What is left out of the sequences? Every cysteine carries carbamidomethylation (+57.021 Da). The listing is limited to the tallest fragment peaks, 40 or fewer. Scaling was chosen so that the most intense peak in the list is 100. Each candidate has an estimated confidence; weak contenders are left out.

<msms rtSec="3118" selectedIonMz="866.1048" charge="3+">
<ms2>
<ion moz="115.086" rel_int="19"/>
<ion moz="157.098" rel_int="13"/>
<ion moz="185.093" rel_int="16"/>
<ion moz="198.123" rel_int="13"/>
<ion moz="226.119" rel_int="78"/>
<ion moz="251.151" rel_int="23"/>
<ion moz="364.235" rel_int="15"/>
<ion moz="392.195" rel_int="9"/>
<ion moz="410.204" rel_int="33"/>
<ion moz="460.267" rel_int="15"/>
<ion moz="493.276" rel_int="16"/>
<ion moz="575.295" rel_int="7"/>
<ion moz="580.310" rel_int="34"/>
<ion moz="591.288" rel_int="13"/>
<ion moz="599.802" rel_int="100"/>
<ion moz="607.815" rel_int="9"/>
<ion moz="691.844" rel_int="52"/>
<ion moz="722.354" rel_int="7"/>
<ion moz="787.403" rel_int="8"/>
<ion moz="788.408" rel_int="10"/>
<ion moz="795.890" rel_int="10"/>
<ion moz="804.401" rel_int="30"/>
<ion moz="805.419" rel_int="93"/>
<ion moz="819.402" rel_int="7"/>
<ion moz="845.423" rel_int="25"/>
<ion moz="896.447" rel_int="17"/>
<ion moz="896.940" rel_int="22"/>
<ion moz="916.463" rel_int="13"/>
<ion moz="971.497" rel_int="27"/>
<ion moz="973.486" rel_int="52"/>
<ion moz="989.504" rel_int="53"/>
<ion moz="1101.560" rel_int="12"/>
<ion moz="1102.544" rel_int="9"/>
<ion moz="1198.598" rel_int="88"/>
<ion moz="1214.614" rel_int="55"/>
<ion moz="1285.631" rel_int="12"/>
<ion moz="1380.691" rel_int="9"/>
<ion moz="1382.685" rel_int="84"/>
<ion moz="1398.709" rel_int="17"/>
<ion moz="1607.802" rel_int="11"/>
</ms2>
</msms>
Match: LHLESPQPSPQPSPQGAGNVDVWR, probability 99%
Chemical formula: C114H174N34O36; Explained intensity: 94%; Bonds covered: 15 of 23; From protein: Cdc42 effector protein 2 (Cdc42ep2, Q8JZX9); Protein positions: 133-156; Species: Mus musculus; Precursor neutral mass: 2595.293 Da
Ion assignments: y11²⁺ at 599.802; b7 at 805.419; y11 at 1198.598; y13 at 1382.685; int PQ at 226.119; b11 at 1214.614; b9 at 989.504; y13²⁺ at 691.844; y9 at 973.486; b5 at 580.310; int SPQP at 410.204; y15²⁺ at 804.401; b9-H2O at 971.497; y7 at 845.423; b2 at 251.151; y17²⁺ isotope at 896.940; y17²⁺ at 896.447; b13 at 1398.709; int SP at 185.093; b4 at 493.276; b3 at 364.235; y3 at 460.267; y11-NH3²⁺ at 591.288; int SP-CO at 157.098; int PQ-CO at 198.123; y8 at 916.463; y12 at 1285.631; y15 at 1607.802; y6 at 788.408; y15-NH3²⁺ at 795.890; b11²⁺ at 607.815; b13-H2O at 1380.691; b7-H2O at 787.403; y4 at 575.295

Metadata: In terms of species, the sample is from Mus musculus. Conditions of this sample: material: primary myoblasts; genotype: floxed control (Tnf flox); time: 2 days differentiation; extract: cytoplasmic protein fraction. Digestion of the proteins employed trypsin. Instrument = Orbitrap Exploris 480; fragmentation = HCD.